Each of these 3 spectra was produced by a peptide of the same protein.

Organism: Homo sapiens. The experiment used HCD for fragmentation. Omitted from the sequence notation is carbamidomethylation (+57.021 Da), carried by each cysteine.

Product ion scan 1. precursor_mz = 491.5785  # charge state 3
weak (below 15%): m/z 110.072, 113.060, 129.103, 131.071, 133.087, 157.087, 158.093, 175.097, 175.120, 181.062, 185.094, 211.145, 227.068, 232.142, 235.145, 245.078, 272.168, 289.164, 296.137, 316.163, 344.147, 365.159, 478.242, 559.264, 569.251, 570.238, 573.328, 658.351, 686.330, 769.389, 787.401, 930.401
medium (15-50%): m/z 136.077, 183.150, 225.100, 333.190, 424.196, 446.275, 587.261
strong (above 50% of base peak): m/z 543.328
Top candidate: SHAQYVEDPITGR
Confidence in the match: 99%
Other possibilities: none
Assigned peaks: {"110.07": "H immonium", "136.08": "Y immonium", "158.09": "y1-NH3", "175.12": "y1", "183.15": "int(PI-CO)", "211.15": "int(PI)", "225.10": "b2", "227.07": "int(ED-H2O)", "232.14": "y2", "245.08": "int(ED)", "272.17": "y5++", "296.14": "b3", "316.16": "y3-NH3", "333.19": "y3", "344.15": "int(VED)", "424.20": "b4", "446.28": "y4", "543.33": "y5", "559.26": "a5", "569.25": "b5-H2O", "570.24": "b5-NH3", "587.26": "b5", "658.35": "y6", "686.33": "b6", "769.39": "y7-H2O", "787.40": "y7", "930.40": "b8"}

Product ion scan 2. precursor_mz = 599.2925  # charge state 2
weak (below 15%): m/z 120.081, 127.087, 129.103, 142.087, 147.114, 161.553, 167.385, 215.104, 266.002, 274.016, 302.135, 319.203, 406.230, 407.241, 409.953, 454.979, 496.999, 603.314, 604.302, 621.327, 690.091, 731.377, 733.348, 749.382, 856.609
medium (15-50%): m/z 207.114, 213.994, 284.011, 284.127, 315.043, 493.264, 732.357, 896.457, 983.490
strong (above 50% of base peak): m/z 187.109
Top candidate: DVSFQQSSTAK
Confidence in the match: 99%
Other possibilities: none
Assigned peaks: {"120.08": "F immonium", "129.10": "y1-H2O", "147.11": "y1", "187.11": "a2", "215.10": "b2", "284.13": "b3-H2O", "302.14": "b3", "319.20": "y3", "406.23": "y4", "493.26": "y5", "603.31": "y6-H2O", "604.30": "y6-NH3", "621.33": "y6", "731.38": "y7-H2O", "732.36": "y7-NH3", "749.38": "y7", "896.46": "y8", "983.49": "y9"}

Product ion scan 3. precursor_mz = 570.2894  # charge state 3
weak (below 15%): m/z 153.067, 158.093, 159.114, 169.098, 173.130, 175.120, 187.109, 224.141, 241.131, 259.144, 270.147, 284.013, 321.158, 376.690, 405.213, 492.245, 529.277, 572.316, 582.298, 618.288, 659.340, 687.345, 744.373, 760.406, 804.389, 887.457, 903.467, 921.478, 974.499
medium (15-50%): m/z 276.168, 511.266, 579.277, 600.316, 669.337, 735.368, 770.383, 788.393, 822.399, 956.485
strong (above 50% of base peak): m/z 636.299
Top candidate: RTPSSASTVSVGSSETR
Confidence in the match: 99%
Other possibilities: none
Assigned peaks: {"158.09": "y1-NH3", "159.11": "int(VS-CO)", "169.10": "int(VS-H2O)", "175.12": "y1", "187.11": "int(VS)", "241.13": "b2-NH3", "259.14": "y2-NH3", "276.17": "y2", "405.21": "y3", "492.25": "y4", "511.27": "b5-H2O", "529.28": "b5", "572.32": "a6", "579.28": "y5", "582.30": "b6-H2O", "600.32": "b6", "618.29": "y6-H2O", "636.30": "y6", "669.34": "b7-H2O", "687.35": "b7", "735.37": "y7", "770.38": "b8-H2O", "788.39": "b8", "804.39": "y8-H2O", "822.40": "y8", "887.46": "b9", "903.47": "y9-H2O", "956.49": "b10-H2O", "974.50": "b10"}

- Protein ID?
  Tumor protein 63 (TP63, Q9H3D4).

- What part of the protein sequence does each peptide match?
  DVSFQQSSTAK (178-188), SHAQYVEDPITGR (271-283), RTPSSASTVSVGSSETR (618-634).

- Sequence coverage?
  6% of the sequence (41 out of 680 residues).